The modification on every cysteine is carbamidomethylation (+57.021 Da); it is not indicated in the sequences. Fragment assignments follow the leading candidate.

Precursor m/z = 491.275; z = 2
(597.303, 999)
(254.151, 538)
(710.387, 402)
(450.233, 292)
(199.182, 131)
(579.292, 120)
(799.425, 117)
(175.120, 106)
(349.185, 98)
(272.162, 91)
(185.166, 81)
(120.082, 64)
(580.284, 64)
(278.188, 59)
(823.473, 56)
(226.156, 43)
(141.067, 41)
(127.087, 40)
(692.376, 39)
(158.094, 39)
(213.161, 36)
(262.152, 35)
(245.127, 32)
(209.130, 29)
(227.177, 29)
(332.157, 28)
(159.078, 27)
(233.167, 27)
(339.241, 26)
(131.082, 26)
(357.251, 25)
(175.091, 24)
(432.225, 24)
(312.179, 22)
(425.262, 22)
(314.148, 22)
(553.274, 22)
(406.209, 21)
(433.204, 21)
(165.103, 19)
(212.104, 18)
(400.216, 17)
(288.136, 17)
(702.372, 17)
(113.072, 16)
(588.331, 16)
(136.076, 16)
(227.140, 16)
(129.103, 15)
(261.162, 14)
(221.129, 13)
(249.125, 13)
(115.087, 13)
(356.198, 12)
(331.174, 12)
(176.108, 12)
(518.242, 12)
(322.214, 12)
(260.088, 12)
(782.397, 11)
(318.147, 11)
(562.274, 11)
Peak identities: [(120.082, "Imm-F"), (131.082, "a2"), (141.067, "b2-H2O"), (158.094, "y1-NH3"), (159.078, "b2"), (175.120, "y1"), (199.182, "int LI-CO"), (221.129, "int FT-CO"), (227.177, "int LI"), (233.167, "int IF-CO"), (245.127, "y2-NH3"), (249.125, "int FT"), (254.151, "b3-H2O"), (261.162, "int IF"), (262.152, "y2"), (272.162, "b3"), (331.174, "y3-H2O"), (332.157, "y3-NH3"), (349.185, "y3"), (432.225, "y4-H2O"), (433.204, "y4-NH3"), (450.233, "y4"), (579.292, "y5-H2O"), (597.303, "y5"), (692.376, "y6-H2O"), (710.387, "y6"), (823.473, "y7")]
Rank 1: GTLIFTSSR
Assignment confidence: very strong, 99%
PTMs: none
Chemical formula: C43H72N12O14
Calculated mass: 980.5291 Da
Matched intensity: 78%

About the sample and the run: The sample is from Homo sapiens. Frag. method: HCD.